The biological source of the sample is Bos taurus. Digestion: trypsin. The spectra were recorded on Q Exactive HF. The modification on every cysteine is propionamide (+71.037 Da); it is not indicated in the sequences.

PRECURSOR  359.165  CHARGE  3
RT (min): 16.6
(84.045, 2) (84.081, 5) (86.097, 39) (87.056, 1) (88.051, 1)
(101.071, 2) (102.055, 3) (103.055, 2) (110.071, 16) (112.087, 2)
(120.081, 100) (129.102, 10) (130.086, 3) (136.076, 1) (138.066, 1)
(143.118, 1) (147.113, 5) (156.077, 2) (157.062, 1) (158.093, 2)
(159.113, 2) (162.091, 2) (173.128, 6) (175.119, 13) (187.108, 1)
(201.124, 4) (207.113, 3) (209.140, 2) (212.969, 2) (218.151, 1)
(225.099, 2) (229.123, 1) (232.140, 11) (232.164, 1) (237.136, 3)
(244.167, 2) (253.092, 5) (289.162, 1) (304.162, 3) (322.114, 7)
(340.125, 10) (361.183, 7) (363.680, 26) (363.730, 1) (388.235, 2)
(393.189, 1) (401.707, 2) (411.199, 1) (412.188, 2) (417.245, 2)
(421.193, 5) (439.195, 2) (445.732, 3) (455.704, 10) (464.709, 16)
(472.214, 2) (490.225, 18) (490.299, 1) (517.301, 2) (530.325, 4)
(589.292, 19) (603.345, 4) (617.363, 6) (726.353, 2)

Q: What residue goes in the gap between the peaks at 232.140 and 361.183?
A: The distance between the peaks is 129.043, which fits the residue mass of glutamate (E), 129.043.

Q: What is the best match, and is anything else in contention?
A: FSDHVEEGR (0.99)

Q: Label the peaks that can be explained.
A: 84.05 imm. E-H2O | 102.06 imm. E | 110.07 imm. H | 112.09 imm. R-NH3 | 120.08 imm. F | 158.09 y1-NH3 | 175.12 y1 | 207.11 a2 | 209.14 int HV-CO | 225.10 int DH-CO | 232.14 y2 | 237.14 int HV | 253.09 int DH | 322.11 int SDH-H2O | 340.13 int SDH | 361.18 y3 | 363.68 y6^2+ | 412.19 y7-H2O^2+ | 421.19 y7^2+ | 439.20 int SDHV | 455.70 y8-H2O^2+ | 464.71 y8^2+ | 472.21 y4-H2O | 490.23 y4 | 589.29 y5 | 726.35 y6